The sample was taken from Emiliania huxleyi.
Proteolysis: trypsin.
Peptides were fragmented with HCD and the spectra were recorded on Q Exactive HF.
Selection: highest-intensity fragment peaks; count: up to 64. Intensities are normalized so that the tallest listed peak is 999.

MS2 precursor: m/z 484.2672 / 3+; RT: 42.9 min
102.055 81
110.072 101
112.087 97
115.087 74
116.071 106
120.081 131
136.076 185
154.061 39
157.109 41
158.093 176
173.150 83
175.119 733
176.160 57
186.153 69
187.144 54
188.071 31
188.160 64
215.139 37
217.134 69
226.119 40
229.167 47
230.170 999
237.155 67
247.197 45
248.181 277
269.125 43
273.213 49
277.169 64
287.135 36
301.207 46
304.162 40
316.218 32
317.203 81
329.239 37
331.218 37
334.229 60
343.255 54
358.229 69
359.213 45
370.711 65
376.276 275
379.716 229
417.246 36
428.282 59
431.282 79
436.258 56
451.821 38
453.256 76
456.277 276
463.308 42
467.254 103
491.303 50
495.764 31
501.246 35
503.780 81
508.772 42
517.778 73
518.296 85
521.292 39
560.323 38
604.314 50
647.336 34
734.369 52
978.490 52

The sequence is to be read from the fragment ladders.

The uncharged mass of the precursor at m/z 484.2672 (3+) is 1449.780 Da.

y ions, from the C-terminus, starting at water plus a proton (19.018):
y1 175.119: +156.101 = R
y2 304.162: +129.043 = E
y3 417.246: +113.084 = L/I
y4 518.296: +101.050 = T
y5 647.336: +129.040 = E
y6 734.369: +87.033 = S
y8 978.490: +244.121 = a gap (could be F + P, or L/I + M, in either order)
Last y -> MH+ (whole peptide): 472.30 = a gap (could be R + S, after taking off the terminal +229.16, in either order)

From these steps alone: [472.30][244.121]SETLER. L = Leu or Ile.

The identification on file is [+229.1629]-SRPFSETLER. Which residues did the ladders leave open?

[+229.1629]-SR weighs 472.296, for the gap of 472.30.
PF weighs 244.121, for the gap of 244.121.
Calculated mass 1449.778 Da; observed 1449.780 Da.

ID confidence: 0.99
Peak assignments:
175.119: y_1
304.162: y_2
417.246: y_3
518.296: y_4
647.336: y_5
734.369: y_6
978.490: y_8
317.203: b_1
237.155: b_2 2+
359.213: b_4 2+
467.254: b_6 2+
517.778: b_7 2+
157.109: y_1-H2O
158.093: y_1-NH3
287.135: y_2-NH3
456.277: b_2-NH3
277.169: b_3-NH3 2+
508.772: b_7-H2O 2+
102.055: imm E
112.087: imm R-NH3
120.081: imm F
230.170: cleaved tag